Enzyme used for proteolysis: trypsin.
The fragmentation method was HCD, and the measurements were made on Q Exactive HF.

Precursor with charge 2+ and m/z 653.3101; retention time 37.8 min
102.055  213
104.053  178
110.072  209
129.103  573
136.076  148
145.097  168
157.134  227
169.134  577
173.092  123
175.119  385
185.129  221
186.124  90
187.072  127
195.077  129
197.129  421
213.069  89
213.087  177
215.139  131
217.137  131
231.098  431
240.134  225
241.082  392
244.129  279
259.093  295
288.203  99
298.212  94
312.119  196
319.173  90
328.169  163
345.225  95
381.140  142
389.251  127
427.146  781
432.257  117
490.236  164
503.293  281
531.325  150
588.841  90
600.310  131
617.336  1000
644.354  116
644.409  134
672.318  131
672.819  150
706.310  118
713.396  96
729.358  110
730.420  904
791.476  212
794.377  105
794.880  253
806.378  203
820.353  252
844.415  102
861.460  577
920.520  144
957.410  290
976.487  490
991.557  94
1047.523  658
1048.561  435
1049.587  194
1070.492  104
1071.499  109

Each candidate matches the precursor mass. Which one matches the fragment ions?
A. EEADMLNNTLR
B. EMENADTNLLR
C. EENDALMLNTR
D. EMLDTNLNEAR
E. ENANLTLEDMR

A = EEADMLNNTLR.

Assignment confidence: very strong
What each peak is:
102.055,a1
104.053,imm M
175.119,y1
187.072,internal AD
197.129,internal TL-H2O
215.139,internal TL
231.098,a2
241.082,b2-H2O
259.093,b2
288.203,y2
312.119,b3-H2O
389.251,y3
427.146,b4-H2O
503.293,y4
600.310,y5-NH3
617.336,y5
713.396,y6-NH3
730.420,y6
861.460,y7
976.487,y8
1047.523,y9